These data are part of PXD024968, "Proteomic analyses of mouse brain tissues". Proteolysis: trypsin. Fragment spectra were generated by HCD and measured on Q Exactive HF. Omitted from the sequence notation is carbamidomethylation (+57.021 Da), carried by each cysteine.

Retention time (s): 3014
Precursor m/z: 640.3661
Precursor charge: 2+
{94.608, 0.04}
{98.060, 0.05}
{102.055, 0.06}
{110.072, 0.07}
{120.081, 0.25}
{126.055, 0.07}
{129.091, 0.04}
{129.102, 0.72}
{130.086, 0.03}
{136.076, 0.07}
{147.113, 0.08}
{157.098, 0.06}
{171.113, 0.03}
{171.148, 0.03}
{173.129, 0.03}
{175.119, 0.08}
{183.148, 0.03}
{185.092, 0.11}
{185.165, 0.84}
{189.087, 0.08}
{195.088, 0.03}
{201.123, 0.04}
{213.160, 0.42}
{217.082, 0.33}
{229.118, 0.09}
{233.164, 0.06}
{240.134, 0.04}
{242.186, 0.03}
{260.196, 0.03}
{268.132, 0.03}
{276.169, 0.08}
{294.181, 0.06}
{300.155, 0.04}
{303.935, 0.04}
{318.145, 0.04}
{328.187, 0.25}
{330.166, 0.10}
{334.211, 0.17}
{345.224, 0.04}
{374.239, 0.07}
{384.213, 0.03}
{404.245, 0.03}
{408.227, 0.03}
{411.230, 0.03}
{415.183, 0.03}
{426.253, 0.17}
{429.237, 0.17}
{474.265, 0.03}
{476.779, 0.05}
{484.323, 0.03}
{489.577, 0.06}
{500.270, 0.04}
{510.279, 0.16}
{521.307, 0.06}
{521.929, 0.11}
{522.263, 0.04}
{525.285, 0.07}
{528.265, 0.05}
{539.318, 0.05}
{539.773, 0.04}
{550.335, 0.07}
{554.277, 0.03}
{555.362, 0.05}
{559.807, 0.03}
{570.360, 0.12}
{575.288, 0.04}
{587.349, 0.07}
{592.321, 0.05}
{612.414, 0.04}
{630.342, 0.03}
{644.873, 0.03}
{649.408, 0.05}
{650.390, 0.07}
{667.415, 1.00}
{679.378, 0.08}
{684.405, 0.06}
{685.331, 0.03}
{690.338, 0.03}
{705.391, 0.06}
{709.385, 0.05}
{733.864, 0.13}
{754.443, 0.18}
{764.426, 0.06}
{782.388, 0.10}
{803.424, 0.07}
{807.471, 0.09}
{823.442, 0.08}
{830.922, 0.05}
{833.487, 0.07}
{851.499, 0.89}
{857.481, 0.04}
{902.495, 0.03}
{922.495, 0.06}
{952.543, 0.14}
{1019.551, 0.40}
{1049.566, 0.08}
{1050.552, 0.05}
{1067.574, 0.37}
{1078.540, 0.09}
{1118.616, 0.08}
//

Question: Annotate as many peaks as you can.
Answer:
147.11,y1 +K
260.20,y2 +L
374.24,y3 +N
570.36,y5 +PV
667.42,y6 +P
334.21,y6++
754.44,y7 +S
851.50,y8 +P
426.25,y8++
952.54,y9 +T
476.78,y9++
1067.57,y10 +D
213.16,b2 +VL
328.19,b3 +D
429.24,b4 +T
129.10,y1-H2O
130.09,y1-NH3
242.19,y2-H2O
650.39,y6-NH3
833.49,y8-H2O
1049.57,y10-H2O
1050.55,y10-NH3
525.29,y10-H2O++
411.23,b4-H2O
185.17,a2
157.10,int(PS-CO)
185.09,int(PS)
189.09,int(DT-CO)
201.12,int(LD-CO)
217.08,int(DT)
229.12,int(LD)
294.18,int(PPV)
330.17,int(LDT)
408.23,int(PPVN)
521.31,int(PPVNL)

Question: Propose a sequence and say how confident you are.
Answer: VLDTPSPPVNLK
Assignment confidence: firm
Other possibilities: none found
Likely interfering peptide: FLPPPGYAPCHEAVLPR [z=3] - y1 175.12, y4 484.32, y5 555.36, y6 684.41, y9 1078.54